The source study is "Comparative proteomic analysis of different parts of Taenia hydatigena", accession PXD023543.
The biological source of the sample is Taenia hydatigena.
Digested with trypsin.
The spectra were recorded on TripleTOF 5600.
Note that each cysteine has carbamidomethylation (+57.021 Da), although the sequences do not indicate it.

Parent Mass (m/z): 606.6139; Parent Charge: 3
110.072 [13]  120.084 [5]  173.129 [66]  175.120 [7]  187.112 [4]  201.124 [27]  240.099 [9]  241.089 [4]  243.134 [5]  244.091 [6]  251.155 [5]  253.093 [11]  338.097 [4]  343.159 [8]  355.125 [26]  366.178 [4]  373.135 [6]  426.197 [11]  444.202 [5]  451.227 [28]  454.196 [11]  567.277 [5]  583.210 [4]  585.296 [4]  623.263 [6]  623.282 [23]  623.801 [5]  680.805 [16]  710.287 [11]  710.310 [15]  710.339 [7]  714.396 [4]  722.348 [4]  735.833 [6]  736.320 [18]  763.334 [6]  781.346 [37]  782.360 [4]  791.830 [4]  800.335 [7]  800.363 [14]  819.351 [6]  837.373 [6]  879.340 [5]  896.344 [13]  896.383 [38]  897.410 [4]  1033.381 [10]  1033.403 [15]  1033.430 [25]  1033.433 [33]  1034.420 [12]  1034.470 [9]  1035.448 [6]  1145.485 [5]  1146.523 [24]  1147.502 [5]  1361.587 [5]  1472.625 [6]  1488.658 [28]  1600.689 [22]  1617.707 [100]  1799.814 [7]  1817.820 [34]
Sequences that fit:
1. SLEQDVIHDASGDFER, probability 99%
Chemical formula: C76H116N22O30 | Calculated mass: 1816.8228 Da | Precursor error: -1.6 ppm | Intensity explained: 71% | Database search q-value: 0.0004 | Source protein: Annexin (TASK_LOCUS7348, A0A0R3WA17) | Location: 374-389 | Neutral mass: 1816.820 Da | Residues whose order the peaks leave open: S1-L2, D5-V6, G12-D13, F14-E15
Labelled peaks: immonium H at 110.072, a2 at 173.129, y1 at 175.120, b2 at 201.124, int. LE at 243.134, int. QD at 244.091, int. HD at 253.093, int. QDV at 343.159, int. EQD-H2O at 355.125, int. IHD at 366.178, int. EQD at 373.135, y3 at 451.227, y5 at 623.282, y12^2 at 680.805, y6 at 710.310, y13-H2O^2 at 735.833, y13-NH3^2 at 736.320, y7-H2O at 763.334, y7 at 781.346, y14-H2O^2 at 800.363, y8-NH3 at 879.340, y8 at 896.383, y9 at 1033.433, y10 at 1146.523, y13 at 1488.658, y14-NH3 at 1600.689, y14 at 1617.707, precursor at 1817.820